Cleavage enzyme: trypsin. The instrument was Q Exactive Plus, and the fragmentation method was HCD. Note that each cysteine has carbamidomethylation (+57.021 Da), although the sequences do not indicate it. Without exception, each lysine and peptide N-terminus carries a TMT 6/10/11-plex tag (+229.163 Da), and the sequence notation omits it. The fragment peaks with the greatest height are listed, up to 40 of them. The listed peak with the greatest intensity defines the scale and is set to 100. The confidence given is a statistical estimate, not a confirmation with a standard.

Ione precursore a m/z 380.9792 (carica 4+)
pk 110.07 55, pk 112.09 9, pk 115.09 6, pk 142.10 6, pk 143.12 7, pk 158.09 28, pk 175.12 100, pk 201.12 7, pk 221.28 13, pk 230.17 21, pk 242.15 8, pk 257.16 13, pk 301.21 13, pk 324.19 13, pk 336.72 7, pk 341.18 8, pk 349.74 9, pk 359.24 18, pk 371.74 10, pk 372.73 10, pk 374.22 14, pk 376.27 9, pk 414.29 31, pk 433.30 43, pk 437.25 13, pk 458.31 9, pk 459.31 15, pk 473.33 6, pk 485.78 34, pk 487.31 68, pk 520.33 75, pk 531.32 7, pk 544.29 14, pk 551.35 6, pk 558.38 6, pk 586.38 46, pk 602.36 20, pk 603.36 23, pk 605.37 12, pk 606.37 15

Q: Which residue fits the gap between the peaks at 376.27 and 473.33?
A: The peaks are 97.06 apart, matching proline (P) with residue mass 97.05.

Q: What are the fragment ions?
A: 110.07 H immonium, 112.09 R-NH3 immonium, 230.17 intact tag, 301.21 b1, 324.19 y6(3+), 372.73 y4(2+), 376.27 y1, 414.29 b2, 437.25 y5(2+), 473.33 y2, 485.78 y6(2+), 551.35 b3

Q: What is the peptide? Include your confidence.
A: ALHPEDRPK
ID confidence: very high, 99%
Next best: none

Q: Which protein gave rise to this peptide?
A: histidine kinase (E8L03_12605, A0ABX6NJ61), residues 179 to 187; number of other genes with the same peptide: 1.

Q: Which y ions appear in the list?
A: y1, y2, y4, y5 and y6.

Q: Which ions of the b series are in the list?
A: b1, b2 and b3.

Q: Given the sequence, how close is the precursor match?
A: Error 0.0 ppm vs. calculated m/z 380.9792.